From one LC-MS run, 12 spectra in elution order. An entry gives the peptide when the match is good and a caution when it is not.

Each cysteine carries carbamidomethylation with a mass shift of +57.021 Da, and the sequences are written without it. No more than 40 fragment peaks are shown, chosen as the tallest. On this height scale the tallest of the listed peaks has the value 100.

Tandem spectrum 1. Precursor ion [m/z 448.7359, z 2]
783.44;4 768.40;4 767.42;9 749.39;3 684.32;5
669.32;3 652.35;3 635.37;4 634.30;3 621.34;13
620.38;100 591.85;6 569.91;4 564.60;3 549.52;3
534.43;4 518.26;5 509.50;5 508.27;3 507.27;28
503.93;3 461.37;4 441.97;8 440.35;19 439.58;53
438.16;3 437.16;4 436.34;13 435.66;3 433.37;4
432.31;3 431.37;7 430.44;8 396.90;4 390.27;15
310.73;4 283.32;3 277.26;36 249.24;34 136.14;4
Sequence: LYLACTR
Reliability: very high
Theoretical neutral mass: 895.4586 Da | Bonds covered: 4 of 6 | Precursor neutral mass: 895.457 Da
Identified fragments: 620.38 = y5; 439.58 = precursor-H2O++; 277.26 = b2; 249.24 = a2; 507.27 = y4; 390.27 = b3; 436.34 = y3; 461.37 = b4; 783.44 = y6; 437.16 = y3 iso1; 136.14 = imm. Y; 433.37 = a4; 310.73 = y5++; 508.27 = y4 iso1

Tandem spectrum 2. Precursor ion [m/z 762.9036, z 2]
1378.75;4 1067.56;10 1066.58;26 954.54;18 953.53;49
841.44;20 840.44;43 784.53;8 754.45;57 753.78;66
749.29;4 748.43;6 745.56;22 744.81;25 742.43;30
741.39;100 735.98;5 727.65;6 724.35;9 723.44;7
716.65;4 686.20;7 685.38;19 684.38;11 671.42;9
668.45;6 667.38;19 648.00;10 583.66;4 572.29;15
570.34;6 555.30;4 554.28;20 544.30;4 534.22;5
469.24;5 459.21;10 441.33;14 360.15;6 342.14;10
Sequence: ETEVILVGNTGQHK
Reliability: very high
Theoretical neutral mass: 1523.7944 Da | Bonds covered: 9 of 13 | Precursor neutral mass: 1523.793 Da
Identified fragments: 741.39 = y7; 753.78 = precursor-H2O++; 953.53 = y9; 840.44 = y8; 742.43 = y7 iso1; 1066.58 = y10; 554.28 = b5-H2O; 667.38 = b6-H2O; 685.38 = b6; 954.54 = y9 iso1; 572.29 = b5; 441.33 = b4-H2O; 684.38 = y6; 1067.56 = y10 iso1; 648.00 = y12++; 342.14 = b3-H2O; 459.21 = b4; 724.35 = y7-NH3; 784.53 = b7; 723.44 = y7-H2O; 686.20 = b6 iso1; 360.15 = b3; 570.34 = y5; 668.45 = b6-H2O iso1; 469.24 = y4; 544.30 = a5

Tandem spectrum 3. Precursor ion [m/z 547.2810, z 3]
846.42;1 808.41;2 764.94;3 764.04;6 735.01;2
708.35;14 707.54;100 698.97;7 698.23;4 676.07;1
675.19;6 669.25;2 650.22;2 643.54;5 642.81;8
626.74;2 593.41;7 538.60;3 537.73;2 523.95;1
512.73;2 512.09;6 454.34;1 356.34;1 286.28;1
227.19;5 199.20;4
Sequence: IIEVNGANIESESHK
Reliability: high
Theoretical neutral mass: 1638.8213 Da | Bonds covered: 4 of 14 | Precursor neutral mass: 1638.821 Da
Identified fragments: 707.54 = y13++; 642.81 = y12++; 593.41 = y11++; 764.04 = y14++; 227.19 = b2; 199.20 = a2

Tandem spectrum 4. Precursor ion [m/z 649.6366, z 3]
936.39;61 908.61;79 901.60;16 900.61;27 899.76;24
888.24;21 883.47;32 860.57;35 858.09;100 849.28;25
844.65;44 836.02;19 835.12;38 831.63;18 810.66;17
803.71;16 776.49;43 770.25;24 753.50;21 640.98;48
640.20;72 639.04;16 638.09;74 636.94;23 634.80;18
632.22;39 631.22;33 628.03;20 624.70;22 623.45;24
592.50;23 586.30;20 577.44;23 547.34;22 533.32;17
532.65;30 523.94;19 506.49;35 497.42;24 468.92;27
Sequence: MTGIHTEIQCNDATDLK
Reliability: very high
Theoretical neutral mass: 1945.8874 Da | Bonds covered: 8 of 16 | From protein: Cofilin (CGI_10027462, K1PYB0) | Precursor neutral mass: 1945.888 Da
Identified fragments: 858.09 = y15++; 908.61 = y16++; 936.39 = y8; 844.65 = b15++; 776.49 = y7; 506.49 = b9++; 883.47 = b8; 532.65 = y9++; 468.92 = y8++; 770.25 = b7; 497.42 = b9-H2O++; 577.44 = b10-H2O++; 547.34 = y5; 586.30 = b10++

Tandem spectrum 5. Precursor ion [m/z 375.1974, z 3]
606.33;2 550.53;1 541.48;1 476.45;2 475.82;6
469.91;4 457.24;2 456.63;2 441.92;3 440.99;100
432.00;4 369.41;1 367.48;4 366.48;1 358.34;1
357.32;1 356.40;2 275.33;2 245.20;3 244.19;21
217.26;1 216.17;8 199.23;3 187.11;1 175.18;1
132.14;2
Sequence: GWFTEIDKK
Reliability: high
Theoretical neutral mass: 1122.5710 Da | Bonds covered: 1 of 8 | Precursor neutral mass: 1122.570 Da
Identified fragments: 440.99 = y7++; 244.19 = b2; 216.17 = a2

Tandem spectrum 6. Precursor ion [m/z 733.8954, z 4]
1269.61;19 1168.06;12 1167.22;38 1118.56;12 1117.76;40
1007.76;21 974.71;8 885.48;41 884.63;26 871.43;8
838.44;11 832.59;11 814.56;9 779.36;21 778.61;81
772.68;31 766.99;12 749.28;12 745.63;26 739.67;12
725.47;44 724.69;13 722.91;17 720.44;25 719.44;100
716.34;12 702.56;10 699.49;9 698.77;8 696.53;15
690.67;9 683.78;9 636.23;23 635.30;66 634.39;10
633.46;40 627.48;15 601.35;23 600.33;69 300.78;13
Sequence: RPTPPIPSPVVVSAHPDAQTGEVPIASGR
Reliability: low
Precursor neutral mass: 2931.552 Da
Identified fragments: 778.61 = b23+++; 600.33 = y6; 725.47 = y22+++; 885.48 = y9; 1117.76 = b22++; 1167.22 = b23++; 745.63 = b22+++; 601.35 = y6 iso1; 696.53 = y21+++ or b21-H2O+++; 300.78 = y6++; 702.56 = b21+++; 699.49 = y7 or y14++

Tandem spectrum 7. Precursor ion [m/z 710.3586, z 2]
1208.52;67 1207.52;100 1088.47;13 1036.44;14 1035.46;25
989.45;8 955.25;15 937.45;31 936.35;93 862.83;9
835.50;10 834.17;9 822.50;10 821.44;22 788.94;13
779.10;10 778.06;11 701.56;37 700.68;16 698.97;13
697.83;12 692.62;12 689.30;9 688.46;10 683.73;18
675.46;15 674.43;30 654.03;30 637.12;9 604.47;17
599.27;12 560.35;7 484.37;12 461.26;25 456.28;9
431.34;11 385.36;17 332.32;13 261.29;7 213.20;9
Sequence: IVGDVDFNEVANK
Reliability: very high
Theoretical neutral mass: 1418.7042 Da | Bonds covered: 10 of 12 | From protein: methenyltetrahydrofolate cyclohydrolase (A0A8W8IQG9) | Precursor neutral mass: 1418.703 Da
Identified fragments: 1207.52 = y11; 936.35 = y8; 1208.52 = y11 iso1; 701.56 = precursor-H2O++; 937.45 = y8 iso1; 654.03 = y12++; 674.43 = y6; 1035.46 = y9; 821.44 = y7; 385.36 = b4; 604.47 = y11++; 675.46 = y6 iso1; 1036.44 = y9 iso1; 332.32 = y3; 1088.47 = b10; 599.27 = b6; 484.37 = b5; 431.34 = y4; 822.50 = y7 iso1; 213.20 = b2; 456.28 = a5; 989.45 = b9; 261.29 = y2; 560.35 = y5

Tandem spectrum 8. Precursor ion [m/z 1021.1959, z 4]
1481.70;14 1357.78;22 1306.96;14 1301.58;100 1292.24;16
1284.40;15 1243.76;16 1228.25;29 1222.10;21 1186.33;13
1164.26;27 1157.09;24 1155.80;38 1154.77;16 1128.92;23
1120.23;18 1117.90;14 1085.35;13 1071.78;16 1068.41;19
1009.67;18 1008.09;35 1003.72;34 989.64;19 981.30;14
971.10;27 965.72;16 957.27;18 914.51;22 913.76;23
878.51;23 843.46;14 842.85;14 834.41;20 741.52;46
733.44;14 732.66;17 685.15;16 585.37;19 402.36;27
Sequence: KVEVEPEEVDDVDNSAASDLTDNEPSQTSMTDSEPSSK
Reliability: high
Theoretical neutral mass: 4080.7601 Da | Bonds covered: 11 of 37 | Precursor neutral mass: 4080.754 Da
Identified fragments: 741.52 = y14++; 1164.26 = y22++; 971.10 = y18++; 878.51 = b16++; 1128.92 = y21++; 1357.78 = y26++; 1068.41 = y10; 585.37 = b5; 1154.77 = b10; 1292.24 = b24-H2O++; 685.15 = b12++; 1071.78 = b20++; 981.30 = y9; 842.85 = b15++; 1481.70 = y14; 1085.35 = y20++

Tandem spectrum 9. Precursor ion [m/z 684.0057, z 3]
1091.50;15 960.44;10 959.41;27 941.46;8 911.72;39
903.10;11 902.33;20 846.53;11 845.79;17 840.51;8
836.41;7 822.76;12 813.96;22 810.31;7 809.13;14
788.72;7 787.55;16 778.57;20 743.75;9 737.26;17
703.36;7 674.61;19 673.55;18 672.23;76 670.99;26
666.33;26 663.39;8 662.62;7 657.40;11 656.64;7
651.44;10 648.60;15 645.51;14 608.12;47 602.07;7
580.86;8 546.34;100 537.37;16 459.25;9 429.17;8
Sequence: EYIASQGPLPGTVNDFWR
Reliability: high
Theoretical neutral mass: 2048.9956 Da | Bonds covered: 9 of 17 | Precursor neutral mass: 2048.995 Da
Identified fragments: 546.34 = y9++; 608.12 = b12++; 959.41 = b9; 670.99 = y12-H2O++; 778.57 = y14-H2O++; 737.26 = y5; 845.79 = b16++; 537.37 = y9-H2O++; 787.55 = y14++; 1091.50 = y9; 822.76 = y15++; 657.40 = b13++; 846.53 = b8; 960.44 = b9 iso1; 651.44 = y11++; 459.25 = b4-H2O; 743.75 = y13++; 941.46 = b9-H2O

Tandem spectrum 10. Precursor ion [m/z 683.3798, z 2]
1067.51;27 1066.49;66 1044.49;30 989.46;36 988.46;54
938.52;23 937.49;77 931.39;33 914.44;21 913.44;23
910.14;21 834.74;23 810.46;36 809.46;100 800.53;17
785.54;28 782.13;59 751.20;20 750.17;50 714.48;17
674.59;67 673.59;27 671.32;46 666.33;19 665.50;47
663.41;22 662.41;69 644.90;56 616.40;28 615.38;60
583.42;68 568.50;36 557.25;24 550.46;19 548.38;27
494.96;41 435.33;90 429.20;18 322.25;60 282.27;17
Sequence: LSVEQFNILFR
Reliability: very high
Theoretical neutral mass: 1364.7452 Da | Bonds covered: 8 of 10 | Precursor neutral mass: 1364.745 Da
Identified fragments: 809.46 = y6; 435.33 = y3; 937.49 = y7; 662.41 = y5; 583.42 = y9++; 674.59 = precursor-H2O++; 1066.49 = y8; 322.25 = y2; 810.46 = y6 iso1; 931.39 = b8; 1044.49 = b9; 548.38 = y4; 1067.51 = y8 iso1; 557.25 = b5; 913.44 = b8-H2O; 938.52 = y7 iso1; 663.41 = y5 iso1; 429.20 = b4; 800.53 = b7-H2O; 282.27 = b3-H2O

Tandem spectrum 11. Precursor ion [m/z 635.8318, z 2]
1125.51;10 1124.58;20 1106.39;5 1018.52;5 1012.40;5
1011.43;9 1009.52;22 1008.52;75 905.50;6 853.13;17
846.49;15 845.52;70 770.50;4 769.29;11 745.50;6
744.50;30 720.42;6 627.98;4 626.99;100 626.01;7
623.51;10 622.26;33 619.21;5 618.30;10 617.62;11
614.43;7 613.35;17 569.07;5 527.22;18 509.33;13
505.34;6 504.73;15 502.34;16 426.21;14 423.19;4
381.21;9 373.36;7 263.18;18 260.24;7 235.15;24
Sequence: DFYTIEELLK
Reliability: very high
Theoretical neutral mass: 1269.6493 Da | Bonds covered: 7 of 9 | Precursor neutral mass: 1269.649 Da
Identified fragments: 626.99 = precursor-H2O++; 1008.52 = y8; 845.52 = y7; 622.26 = b5-H2O; 744.50 = y6; 235.15 = a2; 1009.52 = y8 iso1; 1124.58 = b9; 527.22 = b4; 263.18 = b2; 613.35 = y5-H2O; 502.34 = y4; 504.73 = y8++; 846.49 = y7 iso1; 426.21 = b3; 509.33 = b4-H2O; 769.29 = b6; 1125.51 = b9 iso1; 1011.43 = b8; 260.24 = y2; 373.36 = y3; 745.50 = y6 iso1; 1012.40 = b8 iso1; 423.19 = y7++

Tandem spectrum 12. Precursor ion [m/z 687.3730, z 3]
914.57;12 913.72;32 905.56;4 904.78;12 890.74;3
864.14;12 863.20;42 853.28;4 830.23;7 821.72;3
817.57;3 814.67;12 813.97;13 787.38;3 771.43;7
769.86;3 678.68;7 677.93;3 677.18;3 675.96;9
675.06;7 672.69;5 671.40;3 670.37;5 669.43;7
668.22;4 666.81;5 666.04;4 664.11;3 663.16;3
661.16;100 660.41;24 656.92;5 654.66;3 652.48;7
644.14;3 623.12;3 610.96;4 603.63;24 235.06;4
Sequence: SM(+15.99)TPSLTSAVEHLLLIFGK
Reliability: high
Theoretical neutral mass: 2059.1024 Da | Bonds covered: 3 of 18 | From protein: Uncharacterized protein (CGI_10023732, K1QTX2) | Precursor neutral mass: 2059.097 Da
Identified fragments: 863.20 = y16++; 913.72 = y17++; 814.67 = y15++; 904.78 = y17-H2O++; 235.06 = b2

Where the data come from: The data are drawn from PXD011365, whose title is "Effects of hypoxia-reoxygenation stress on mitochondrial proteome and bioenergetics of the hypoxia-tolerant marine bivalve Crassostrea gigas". Sample origin: Magallana gigas. Recorded for this sample: material: gill mitochondria; extract: phosphoprotein-enriched mitochondrial proteins. Digest: trypsin. Note that fragmentation was by CID. Fragment m/z values are accurate only to about 0.5.